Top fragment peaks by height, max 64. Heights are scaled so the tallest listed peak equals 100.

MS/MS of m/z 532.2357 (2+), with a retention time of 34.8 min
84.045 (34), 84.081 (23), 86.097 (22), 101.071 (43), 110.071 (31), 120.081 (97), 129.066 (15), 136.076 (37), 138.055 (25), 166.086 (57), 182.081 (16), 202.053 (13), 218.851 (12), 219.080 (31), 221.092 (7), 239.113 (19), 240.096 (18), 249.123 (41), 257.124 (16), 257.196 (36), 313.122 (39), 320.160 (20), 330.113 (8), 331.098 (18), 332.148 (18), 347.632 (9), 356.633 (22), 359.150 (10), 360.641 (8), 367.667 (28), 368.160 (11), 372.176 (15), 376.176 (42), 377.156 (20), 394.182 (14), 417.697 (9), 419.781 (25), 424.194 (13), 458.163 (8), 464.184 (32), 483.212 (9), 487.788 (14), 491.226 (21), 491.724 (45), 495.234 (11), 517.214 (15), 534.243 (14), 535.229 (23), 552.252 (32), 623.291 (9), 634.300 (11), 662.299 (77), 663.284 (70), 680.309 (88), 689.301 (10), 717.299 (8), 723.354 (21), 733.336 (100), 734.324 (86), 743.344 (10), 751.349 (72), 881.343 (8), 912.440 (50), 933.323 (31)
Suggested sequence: QQHSAQAM[Oxidation]F
Reliability: high, 99%
Modifications: oxidation on M8; Elemental formula: C44H66N14O15S; Monoisotopic mass: 1062.4553 Da; Cleavages seen: 6 of 8; Source protein: Protein sel-1 homolog 1 (SEL1L, Q9UBV2); Location: 660-668; Taxon: Homo sapiens; Observed mass: 1062.457 Da
Labelled peaks: 84.045 is immonium Q-17, 101.071 is a(1), 110.071 is immonium H, 120.081 is immonium F, 166.086 is y(1), 219.080 is internal AM[Oxidation], 239.113 is b(2)-18, 240.096 is b(2)-17, 249.123 is y(2)-64, 257.124 is b(2), 313.122 is y(2), 320.160 is y(3)-64, 332.148 is b(6)-17^2, 367.667 is b(7)-17^2, 376.176 is b(7)^2, 377.156 is b(3)-17, 394.182 is b(3), 424.194 is internal QHSA, 464.184 is b(4)-17, 534.243 is b(5)-18, 535.229 is b(5)-17, 552.252 is b(5), 662.299 is b(6)-18, 663.284 is b(6)-17, 680.309 is b(6), 723.354 is a(7), 733.336 is b(7)-18, 734.324 is b(7)-17, 743.344 is y(7)-64, 751.349 is b(7)

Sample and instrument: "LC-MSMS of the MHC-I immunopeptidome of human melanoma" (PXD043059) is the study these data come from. The biological source of the sample is Homo sapiens. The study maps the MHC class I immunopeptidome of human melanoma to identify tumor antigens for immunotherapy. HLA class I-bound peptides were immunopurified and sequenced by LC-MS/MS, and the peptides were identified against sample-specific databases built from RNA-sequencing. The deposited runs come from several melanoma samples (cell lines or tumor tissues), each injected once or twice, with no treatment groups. Recorded for this sample: extract: MHC class I immunoprecipitated peptides. The analysis was done without digesting the sample with a protease. Acquisition was done on orbitrap.